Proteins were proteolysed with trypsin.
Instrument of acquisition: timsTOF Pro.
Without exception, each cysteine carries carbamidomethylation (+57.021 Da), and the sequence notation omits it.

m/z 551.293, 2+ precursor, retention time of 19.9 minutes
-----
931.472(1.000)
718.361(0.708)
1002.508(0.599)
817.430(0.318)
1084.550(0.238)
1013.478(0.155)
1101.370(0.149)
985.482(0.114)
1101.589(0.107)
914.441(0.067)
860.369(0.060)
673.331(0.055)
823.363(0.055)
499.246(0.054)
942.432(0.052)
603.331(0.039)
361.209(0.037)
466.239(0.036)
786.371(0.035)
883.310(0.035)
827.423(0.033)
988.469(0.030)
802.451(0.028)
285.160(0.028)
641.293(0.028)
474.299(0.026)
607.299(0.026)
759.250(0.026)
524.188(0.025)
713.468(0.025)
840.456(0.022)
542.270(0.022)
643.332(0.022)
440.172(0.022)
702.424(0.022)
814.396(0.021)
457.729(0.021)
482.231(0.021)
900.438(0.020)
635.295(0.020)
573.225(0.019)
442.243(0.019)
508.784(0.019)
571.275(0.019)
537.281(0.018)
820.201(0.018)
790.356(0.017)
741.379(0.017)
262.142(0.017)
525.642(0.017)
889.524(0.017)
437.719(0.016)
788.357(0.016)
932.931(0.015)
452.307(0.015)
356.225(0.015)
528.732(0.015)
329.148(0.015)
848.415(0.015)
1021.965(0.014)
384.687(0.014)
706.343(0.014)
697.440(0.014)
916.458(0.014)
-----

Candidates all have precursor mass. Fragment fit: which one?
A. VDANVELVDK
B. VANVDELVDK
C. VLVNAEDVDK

VANVDELVDK, option B. Looking at matched b and y ions, we get 8 for A, 13 for B and 6 for C.

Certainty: 99%
Peak identities:
* 931.472 = y8
* 718.361 = y6
* 1002.508 = y9
* 817.430 = y7
* 985.482 = y9-NH3
* 914.441 = y8-NH3
* 499.246 = b5
* 603.331 = y5
* 361.209 = y3
* 466.239 = y8^2+
* 285.160 = b3
* 474.299 = y4
* 840.456 = b8
* 457.729 = y8-NH3^2+
* 482.231 = b5-NH3
* 741.379 = b7
* 262.142 = y2
* 329.148 = int(NVD)